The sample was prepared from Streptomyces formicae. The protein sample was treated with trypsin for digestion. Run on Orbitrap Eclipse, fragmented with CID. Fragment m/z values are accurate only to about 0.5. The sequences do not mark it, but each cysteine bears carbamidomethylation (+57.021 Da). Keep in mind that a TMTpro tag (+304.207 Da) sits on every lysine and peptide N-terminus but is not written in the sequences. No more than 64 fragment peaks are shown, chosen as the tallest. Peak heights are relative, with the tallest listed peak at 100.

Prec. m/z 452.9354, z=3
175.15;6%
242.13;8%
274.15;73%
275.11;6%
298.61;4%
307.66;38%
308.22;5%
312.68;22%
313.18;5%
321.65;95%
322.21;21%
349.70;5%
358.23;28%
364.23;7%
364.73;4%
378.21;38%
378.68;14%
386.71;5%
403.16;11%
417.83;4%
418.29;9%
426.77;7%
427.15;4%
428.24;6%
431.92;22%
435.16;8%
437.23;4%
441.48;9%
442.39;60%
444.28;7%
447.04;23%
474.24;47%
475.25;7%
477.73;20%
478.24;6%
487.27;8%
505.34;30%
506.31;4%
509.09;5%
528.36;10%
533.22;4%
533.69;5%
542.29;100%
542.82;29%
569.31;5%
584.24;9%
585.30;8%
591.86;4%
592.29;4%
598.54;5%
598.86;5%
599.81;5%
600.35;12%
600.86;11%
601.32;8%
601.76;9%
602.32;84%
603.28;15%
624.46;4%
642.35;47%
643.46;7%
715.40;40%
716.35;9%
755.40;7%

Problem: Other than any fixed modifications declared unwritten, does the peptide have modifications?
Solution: No modifications to list.

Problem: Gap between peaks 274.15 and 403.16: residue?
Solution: Peak-to-peak difference 129.01; matches glutamate (E), residue mass 129.04.

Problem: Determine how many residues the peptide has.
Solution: Peptide length = 9 residues.

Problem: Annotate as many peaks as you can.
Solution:
175.15	y1
274.15	y2
321.65	b3²⁺
358.23	y6²⁺
378.21	b4²⁺
403.16	y3
418.29	b1
426.77	y7²⁺
442.39	b5²⁺
447.04	parent-H2O³⁺
474.24	y4
475.25	y4 13C
477.73	b6²⁺
487.27	b2-H2O
505.34	b2
506.31	b2 13C
542.29	b7²⁺
591.86	b8²⁺
602.32	y5
603.28	y5 13C
624.46	b3-H2O
642.35	b3
643.46	b3 13C
715.40	y6
716.35	y6 13C
755.40	b4

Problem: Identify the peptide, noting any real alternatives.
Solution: LSHLQAEVR, probability 99%

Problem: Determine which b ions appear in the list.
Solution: b1, b2, b3, b4, b5, b6, b7 and b8.

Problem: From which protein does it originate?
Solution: Peptide chain release factor 2 (prfB, A0ABY3WTM0), residues 59 to 67.